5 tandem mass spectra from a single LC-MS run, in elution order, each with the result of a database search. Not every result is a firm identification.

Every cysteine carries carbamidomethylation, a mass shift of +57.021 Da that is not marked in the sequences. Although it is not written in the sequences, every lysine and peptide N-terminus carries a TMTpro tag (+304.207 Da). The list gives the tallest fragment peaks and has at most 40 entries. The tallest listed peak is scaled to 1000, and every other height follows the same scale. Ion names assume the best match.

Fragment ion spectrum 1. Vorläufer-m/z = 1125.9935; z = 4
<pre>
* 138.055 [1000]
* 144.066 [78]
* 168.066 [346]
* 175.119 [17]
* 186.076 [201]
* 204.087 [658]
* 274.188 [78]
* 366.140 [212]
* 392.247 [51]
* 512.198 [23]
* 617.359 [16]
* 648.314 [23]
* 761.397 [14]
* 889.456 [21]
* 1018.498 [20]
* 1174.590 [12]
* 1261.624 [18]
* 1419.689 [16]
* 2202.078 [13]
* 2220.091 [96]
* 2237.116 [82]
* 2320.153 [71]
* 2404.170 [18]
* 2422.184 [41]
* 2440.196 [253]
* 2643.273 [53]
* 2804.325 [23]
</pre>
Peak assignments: 138.06 HexNAc fragment oxonium | 144.07 HexNAc fragment oxonium | 168.07 HexNAc-2H2O oxonium | 175.12 y1 | 186.08 HexNAc-H2O oxonium | 204.09 HexNAc oxonium | 274.19 y2 | 366.14 HexHexNAc oxonium | 392.25 b1 | 512.20 HexHexNAcFuc oxonium | 617.36 b3 | 648.31 y5 | 761.40 y6 | 889.46 y7 | 1018.50 y8 | 1174.59 y10 | 1261.62 y11 | 1419.69 y13 | 2237.12 Y0 | 2440.20 Y1 | 2643.27 Y2
Ranking:
#1 SPQSNGTSGVEQICVDVR, glycosylated (about 2264 Da of glycan, composition uncertain), 90%
Neutral mass: 4499.945 Da

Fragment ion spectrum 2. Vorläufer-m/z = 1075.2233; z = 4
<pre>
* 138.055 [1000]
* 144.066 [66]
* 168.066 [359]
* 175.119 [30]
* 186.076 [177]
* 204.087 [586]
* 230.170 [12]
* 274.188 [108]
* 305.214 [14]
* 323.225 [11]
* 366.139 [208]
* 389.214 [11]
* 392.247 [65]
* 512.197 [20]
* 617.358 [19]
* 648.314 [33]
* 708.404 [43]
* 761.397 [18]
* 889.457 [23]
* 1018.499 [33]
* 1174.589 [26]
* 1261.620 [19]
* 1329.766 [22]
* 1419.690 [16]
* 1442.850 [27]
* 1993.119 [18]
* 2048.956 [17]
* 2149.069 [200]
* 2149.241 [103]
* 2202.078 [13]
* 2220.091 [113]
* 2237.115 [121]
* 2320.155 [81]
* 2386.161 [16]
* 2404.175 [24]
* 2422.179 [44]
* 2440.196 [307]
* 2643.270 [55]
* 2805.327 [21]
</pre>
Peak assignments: 138.06 HexNAc fragment oxonium | 144.07 HexNAc fragment oxonium | 168.07 HexNAc-2H2O oxonium | 175.12 y1 | 186.08 HexNAc-H2O oxonium | 204.09 HexNAc oxonium | 274.19 y2 | 305.21 cleaved tag | 366.14 HexHexNAc oxonium | 389.21 y3 | 392.25 b1 | 512.20 HexHexNAcFuc oxonium | 617.36 b3 | 648.31 y5 | 761.40 y6 | 889.46 y7 | 1018.50 y8 | 1174.59 y10 | 1261.62 y11 | 1419.69 y13 | 2237.12 Y0 | 2440.20 Y1 | 2643.27 Y2 | 2805.33 Y3
Ranking:
#1 SPQSNGTSGVEQICVDVR carrying about 2061 Da of N-glycan of unsettled composition, 90%
Neutral mass: 4296.864 Da

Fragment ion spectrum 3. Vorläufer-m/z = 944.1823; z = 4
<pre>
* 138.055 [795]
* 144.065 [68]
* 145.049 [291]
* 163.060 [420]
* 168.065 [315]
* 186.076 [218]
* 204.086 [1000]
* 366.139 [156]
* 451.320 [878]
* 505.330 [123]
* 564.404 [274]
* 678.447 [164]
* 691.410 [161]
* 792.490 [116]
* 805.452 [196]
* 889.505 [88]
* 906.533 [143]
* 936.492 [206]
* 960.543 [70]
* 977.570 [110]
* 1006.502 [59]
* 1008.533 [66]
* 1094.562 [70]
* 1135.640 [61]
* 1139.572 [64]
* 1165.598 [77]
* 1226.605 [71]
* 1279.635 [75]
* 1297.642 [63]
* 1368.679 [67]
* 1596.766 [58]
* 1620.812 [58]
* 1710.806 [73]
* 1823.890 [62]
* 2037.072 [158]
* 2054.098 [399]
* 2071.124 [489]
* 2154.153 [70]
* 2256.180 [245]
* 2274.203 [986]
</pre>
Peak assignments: 138.06 HexNAc fragment oxonium | 144.07 HexNAc fragment oxonium | 168.07 HexNAc-2H2O oxonium | 186.08 HexNAc-H2O oxonium | 204.09 HexNAc oxonium | 366.14 HexHexNAc oxonium | 451.32 y1 | 505.33 b2 | 564.40 y2 | 678.45 y3 | 691.41 b3 | 792.49 y4 | 805.45 b4 | 889.51 y5-NH3 | 906.53 y5 | 936.49 b5 | 960.54 y6-NH3 | 977.57 y6 | 1006.50 b6-NH3 | 1094.56 b7 | 1135.64 y8 | 1165.60 b8 | 1279.64 b9 | 1620.81 b12 | 2071.12 Y0 | 2274.20 Y1
Ranking:
#1 SLWN[Glycan:HexNAc2Hex8]MSAANNNIK, 90%
Molecular formula: C142[13C]14H255N23[15N]4O76S | Share of listed intensity explained: 77% | Bonds covered: 10 of 12 | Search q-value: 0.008 | Neutral mass: 3772.700 Da | Stretches of unproven order: S1-L2, S6-A7

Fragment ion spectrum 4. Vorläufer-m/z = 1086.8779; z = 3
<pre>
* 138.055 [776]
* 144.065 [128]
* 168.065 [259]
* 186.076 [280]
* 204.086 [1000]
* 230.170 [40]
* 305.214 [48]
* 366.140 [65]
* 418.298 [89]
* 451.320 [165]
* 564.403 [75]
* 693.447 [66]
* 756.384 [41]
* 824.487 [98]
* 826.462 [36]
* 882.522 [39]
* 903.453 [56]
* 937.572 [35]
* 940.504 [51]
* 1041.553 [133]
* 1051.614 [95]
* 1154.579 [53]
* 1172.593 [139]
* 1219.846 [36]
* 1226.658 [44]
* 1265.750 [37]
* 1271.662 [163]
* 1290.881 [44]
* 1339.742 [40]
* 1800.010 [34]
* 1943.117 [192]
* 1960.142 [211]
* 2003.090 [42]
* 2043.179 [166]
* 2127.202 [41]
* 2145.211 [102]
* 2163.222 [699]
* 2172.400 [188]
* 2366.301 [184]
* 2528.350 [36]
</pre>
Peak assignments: 138.06 HexNAc fragment oxonium | 144.07 HexNAc fragment oxonium | 168.07 HexNAc-2H2O oxonium | 186.08 HexNAc-H2O oxonium | 204.09 HexNAc oxonium | 305.21 cleaved tag | 366.14 HexHexNAc oxonium | 418.30 b1 | 451.32 y1 | 564.40 y2 | 693.45 y3 | 824.49 y4 | 937.57 y5 | 1051.61 y6 | 1265.75 y8 | 1960.14 Y0 | 2163.22 Y1 | 2366.30 Y2 | 2528.35 Y3
Ranking:
#1 IN[Glycan:HexNAc4Hex3]YTINIMELK, 90%
Molecular formula: C127[13C]14H234N20[15N]4O59S | Share of listed intensity explained: 72% | Bonds covered: 8 of 10 | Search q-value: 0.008 | Neutral mass: 3257.612 Da | Stretches of unproven order: N2-Y3, T4-I5

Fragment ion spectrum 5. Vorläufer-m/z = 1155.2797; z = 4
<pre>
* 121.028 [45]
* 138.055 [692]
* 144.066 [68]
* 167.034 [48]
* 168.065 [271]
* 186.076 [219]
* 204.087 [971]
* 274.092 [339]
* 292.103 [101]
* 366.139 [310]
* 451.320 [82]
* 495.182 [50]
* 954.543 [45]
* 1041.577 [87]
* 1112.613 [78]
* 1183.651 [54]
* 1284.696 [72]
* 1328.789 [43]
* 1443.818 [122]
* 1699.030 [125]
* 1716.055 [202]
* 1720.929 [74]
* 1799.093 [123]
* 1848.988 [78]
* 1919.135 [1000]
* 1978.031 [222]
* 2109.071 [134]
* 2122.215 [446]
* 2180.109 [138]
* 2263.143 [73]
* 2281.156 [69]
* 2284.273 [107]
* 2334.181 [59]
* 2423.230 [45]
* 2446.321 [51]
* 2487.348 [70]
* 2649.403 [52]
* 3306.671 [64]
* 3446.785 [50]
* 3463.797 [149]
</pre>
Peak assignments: no ion series assigned
Ranking: no reliable match
Neutral mass: 4617.090 Da

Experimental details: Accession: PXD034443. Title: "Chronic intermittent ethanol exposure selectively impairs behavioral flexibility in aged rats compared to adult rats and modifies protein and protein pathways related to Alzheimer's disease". The sample was prepared from Rattus norvegicus. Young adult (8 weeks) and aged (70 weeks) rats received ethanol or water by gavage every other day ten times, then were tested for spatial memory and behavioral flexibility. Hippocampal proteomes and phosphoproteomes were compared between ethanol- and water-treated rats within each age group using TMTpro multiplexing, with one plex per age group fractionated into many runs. Experimental condition: material: hippocampus; time: aged (70 weeks old at start); tmt mix: ethanol gavage and water gavage rats; fraction: 12. Enzyme: trypsin. Spectra from Q Exactive HF.